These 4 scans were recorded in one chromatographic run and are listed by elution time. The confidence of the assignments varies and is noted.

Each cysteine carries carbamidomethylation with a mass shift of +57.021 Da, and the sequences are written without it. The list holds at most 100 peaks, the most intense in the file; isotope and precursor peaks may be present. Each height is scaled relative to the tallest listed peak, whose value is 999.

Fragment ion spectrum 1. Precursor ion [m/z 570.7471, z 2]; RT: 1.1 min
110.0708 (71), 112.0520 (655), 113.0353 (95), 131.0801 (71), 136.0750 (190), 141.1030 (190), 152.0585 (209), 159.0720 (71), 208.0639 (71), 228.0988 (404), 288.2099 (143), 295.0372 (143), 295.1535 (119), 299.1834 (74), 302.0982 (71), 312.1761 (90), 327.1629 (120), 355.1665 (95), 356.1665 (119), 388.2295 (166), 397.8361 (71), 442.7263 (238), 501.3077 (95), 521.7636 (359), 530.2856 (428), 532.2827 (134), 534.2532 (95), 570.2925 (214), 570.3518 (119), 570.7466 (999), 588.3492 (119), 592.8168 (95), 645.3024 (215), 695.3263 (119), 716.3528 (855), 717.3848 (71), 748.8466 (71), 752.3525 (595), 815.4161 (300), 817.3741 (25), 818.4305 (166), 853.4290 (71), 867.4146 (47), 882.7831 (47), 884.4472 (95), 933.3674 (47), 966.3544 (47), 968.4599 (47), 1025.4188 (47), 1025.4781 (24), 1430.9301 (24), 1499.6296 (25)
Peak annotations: {"312.1761": "y2 +HR", "530.2856": "y4 +AF", "645.3024": "y5 +D", "716.3528": "y6 +A", "815.4161": "y7 +V", "966.3544": "b9", "295.1535": "y2-NH3", "884.4472": "y8-H3PO4", "442.7263": "y8-H3PO4++", "228.0988": "b3-H3PO4", "327.1629": "b4-H3PO4", "131.0801": "a2", "521.7636": "p-H3PO4++", "570.7466": "p++", "110.0708": "immonium H"}
Suggested sequence: SAS(ph)VADAFHR
Probability: 98%
Calculated mass: 1139.4761 Da
Order taken from the database: S1-S3, A7-F8

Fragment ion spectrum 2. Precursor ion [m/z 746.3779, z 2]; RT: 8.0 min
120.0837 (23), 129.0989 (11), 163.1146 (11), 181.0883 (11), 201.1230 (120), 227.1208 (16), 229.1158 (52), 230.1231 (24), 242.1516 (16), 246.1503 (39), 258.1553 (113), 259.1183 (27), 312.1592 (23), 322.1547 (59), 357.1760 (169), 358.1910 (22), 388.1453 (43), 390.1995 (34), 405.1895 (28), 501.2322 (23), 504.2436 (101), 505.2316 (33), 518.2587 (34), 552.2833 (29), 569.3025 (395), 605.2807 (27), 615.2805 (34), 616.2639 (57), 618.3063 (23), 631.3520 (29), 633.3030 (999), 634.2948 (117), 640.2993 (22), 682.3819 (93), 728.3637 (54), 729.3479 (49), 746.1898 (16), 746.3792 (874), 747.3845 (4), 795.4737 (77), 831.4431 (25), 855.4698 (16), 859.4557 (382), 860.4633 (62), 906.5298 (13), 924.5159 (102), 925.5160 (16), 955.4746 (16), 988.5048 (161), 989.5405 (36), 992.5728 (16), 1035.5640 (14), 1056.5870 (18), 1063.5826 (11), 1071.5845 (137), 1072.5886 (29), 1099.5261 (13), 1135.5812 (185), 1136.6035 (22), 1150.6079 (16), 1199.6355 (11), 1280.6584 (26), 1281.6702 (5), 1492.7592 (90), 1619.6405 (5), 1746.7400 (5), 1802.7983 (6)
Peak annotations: {"322.1547": "y2 +M(ox)R", "633.3030": "y5 +PVD", "988.5048": "y8 +ELI", "1135.5812": "y9 +F", "229.1158": "b2 +DL", "357.1760": "b3 +Q", "504.2436": "b4 +F", "859.4557": "b7 +ELI", "258.1553": "y2-CH4SO", "569.3025": "y5-CH4SO", "795.4737": "y7-CH4SO", "924.5159": "y8-CH4SO", "1071.5845": "y9-CH4SO", "1199.6355": "y10-CH4SO", "615.2805": "b5-H2O", "616.2639": "b5-NH3", "728.3637": "b6-H2O", "729.3479": "b6-NH3", "201.1230": "a2", "746.3792": "p++", "242.1516": "internal LQ", "390.1995": "internal FEL", "518.2587": "internal LQFE", "860.4633": "b7 M+1", "925.5160": "y8-CH4SO M+1", "1072.5886": "y9-CH4SO M+1"}
Suggested sequence: DLQFELIPVDM(ox)R
Probability: 90%
Calculated mass: 1490.7439 Da
Order taken from the database: D1-L2, E5-I7, P8-D10, M11-R12

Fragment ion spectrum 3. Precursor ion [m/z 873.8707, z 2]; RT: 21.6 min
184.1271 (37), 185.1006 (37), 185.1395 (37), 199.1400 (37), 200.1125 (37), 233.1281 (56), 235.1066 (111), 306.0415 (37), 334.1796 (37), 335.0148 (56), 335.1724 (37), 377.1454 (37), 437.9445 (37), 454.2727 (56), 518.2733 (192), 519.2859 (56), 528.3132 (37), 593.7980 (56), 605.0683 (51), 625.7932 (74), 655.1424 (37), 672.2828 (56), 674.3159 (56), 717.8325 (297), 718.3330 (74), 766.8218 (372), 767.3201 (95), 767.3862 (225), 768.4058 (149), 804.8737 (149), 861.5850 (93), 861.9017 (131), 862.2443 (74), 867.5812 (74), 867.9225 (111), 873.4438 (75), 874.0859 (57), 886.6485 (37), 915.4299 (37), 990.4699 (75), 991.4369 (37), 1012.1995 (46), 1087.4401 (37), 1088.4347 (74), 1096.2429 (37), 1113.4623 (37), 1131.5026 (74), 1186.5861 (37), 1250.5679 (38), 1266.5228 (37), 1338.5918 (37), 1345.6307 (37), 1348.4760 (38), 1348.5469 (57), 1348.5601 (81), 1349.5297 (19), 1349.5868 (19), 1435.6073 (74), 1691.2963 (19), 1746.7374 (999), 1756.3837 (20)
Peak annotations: {"518.2733": "y4", "1088.4347": "y10", "1348.5601": "y12 +PY", "1435.6073": "y13 +S", "766.8218": "y14++ +P", "991.4369": "b10", "454.2727": "y4-CH4SO", "990.4699": "y10-H3PO4", "1250.5679": "y12-H3PO4", "625.7932": "y12-H3PO4++", "717.8325": "y14-H3PO4++", "1131.5026": "b12-H3PO4", "1746.7374": "p", "718.3330": "y14-H3PO4++ M+1", "767.3201": "y14++ M+1"}
Suggested sequence: DVPSPYGSTSS(ph)APVM(ox)R
Probability: 60%
Runners-up: DVPSPYGSTS(ph)SAPVM(ox)R, probability 15%; DVPSPYGS(ph)TSSAPVM(ox)R, probability 10%; DVPSPYGST(ph)SSAPVM(ox)R, probability 10%

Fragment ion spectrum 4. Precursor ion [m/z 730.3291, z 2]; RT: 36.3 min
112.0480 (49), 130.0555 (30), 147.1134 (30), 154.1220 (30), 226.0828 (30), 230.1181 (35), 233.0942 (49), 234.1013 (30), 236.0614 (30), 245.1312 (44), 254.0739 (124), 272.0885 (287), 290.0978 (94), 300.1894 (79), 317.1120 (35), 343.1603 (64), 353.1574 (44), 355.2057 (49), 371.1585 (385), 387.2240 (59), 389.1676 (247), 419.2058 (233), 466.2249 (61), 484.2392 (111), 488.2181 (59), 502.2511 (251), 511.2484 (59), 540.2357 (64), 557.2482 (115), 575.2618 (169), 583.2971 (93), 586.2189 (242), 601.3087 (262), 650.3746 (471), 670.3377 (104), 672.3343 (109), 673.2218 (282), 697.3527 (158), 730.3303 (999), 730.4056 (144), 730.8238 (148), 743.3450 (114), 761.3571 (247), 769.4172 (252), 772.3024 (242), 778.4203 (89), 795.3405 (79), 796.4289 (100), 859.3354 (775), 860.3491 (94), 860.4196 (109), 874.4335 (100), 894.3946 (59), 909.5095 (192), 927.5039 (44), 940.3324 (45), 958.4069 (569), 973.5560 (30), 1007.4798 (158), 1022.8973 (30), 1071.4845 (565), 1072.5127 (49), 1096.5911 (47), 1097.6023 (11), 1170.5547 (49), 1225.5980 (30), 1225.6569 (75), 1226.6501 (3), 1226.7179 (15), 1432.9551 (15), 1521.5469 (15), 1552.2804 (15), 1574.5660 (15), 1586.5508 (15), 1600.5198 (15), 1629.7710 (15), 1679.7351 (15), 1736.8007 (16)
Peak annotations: {"419.2058": "y3 +PM(ox)R", "772.3024": "y6 +VSS(ph)", "859.3354": "y7 +S", "958.4069": "y8 +V", "1071.4845": "y9 +L", "1170.5547": "y10 +V", "290.0978": "b3 +DSS", "389.1676": "b4 +V", "502.2511": "b5 +L", "601.3087": "b6 +V", "355.2057": "y3-CH4SO", "575.2618": "y5-H3PO4", "761.3571": "y7-H3PO4", "795.3405": "y7-CH4SO", "860.4196": "y8-H3PO4", "272.0885": "b3-H2O", "371.1585": "b4-H2O", "484.2392": "b5-H2O", "670.3377": "b7-H2O", "769.4172": "b8-H2O", "730.3303": "p++", "300.1894": "internal SVL", "387.2240": "internal SSVL"}
Suggested sequence: DSSVLVSVSS(ph)PM(ox)R
Probability: 95%
Calculated mass: 1458.6426 Da
Order taken from the database: D1-S3, V8-S10, P11-R13

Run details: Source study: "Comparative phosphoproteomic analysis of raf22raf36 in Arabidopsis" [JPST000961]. Sampled organism(s): Arabidopsis thaliana. The study examines how the Raf-like kinases Raf36 and Raf22, which act downstream of SnRK2 kinases, shape abscisic acid (ABA) signalling in Arabidopsis. Phosphoproteomes of wild-type and raf22raf36-1 double mutant plants were compared to find proteins phosphorylated downstream of these kinases. The protease here was trypsin. The measurements were made on TripleTOF 5600.